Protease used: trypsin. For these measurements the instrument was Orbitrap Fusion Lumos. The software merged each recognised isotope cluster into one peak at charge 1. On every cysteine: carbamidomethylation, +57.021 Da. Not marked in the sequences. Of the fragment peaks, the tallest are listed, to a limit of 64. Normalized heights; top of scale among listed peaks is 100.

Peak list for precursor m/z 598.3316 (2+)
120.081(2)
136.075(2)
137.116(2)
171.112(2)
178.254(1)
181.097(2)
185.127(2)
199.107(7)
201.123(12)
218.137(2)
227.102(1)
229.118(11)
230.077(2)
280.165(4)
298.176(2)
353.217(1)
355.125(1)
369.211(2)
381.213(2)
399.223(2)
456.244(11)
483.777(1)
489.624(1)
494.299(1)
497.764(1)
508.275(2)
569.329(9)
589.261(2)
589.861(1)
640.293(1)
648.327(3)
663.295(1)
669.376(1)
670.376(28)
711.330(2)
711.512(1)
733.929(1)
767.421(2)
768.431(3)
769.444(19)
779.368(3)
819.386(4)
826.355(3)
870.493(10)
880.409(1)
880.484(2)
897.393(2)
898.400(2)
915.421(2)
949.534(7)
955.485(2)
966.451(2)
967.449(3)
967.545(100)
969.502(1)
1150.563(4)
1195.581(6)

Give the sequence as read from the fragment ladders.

The precursor ion (m/z 598.3316, charge 2+) has a neutral mass of 1194.649 Da.

y-ion ladder, read starting at the C-terminus, from H2O plus a proton (19.018):
y1 185.127: +166.109 = R(+10.01)
y3 369.211: +184.084 = a gap that could be P + S
y4 456.244: +87.033 = S
y5 569.329: +113.085 = L/I
y6 670.376: +101.047 = T
y7 769.444: +99.068 = V
y8 870.493: +101.049 = T
y9 967.545: +97.052 = P
Delta mass, final y ion to intact peptide (MH+): 228.11 = a gap that could be D + L/I, or E + V, or M + P

Sequence with mass gaps: [gap 228.11]PTVTLS[gap 184.084]R[+10.0083]. Leu and Ile weigh the same, so both are written L.

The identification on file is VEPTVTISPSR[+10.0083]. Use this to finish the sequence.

228.11 Da is VE, whose residues add up to 228.111.
184.084 Da is PS, whose residues add up to 184.085.
The peptide's calculated mass is 1194.648 Da.

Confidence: confident
Peak annotations:
- y1, 185.127
- y3, 369.211
- y4, 456.244
- y5, 569.329
- y6, 670.376
- y7, 769.444
- y8, 870.493
- y9, 967.545
- b2, 229.118
- y9-H2O, 949.534
- b5-H2O, 508.275
- a2, 201.123
- a3, 298.176
- int PT-CO, 171.112
- int PT-H2O, 181.097
- int PT, 199.107
- int EP, 227.102
- int PTVT, 399.223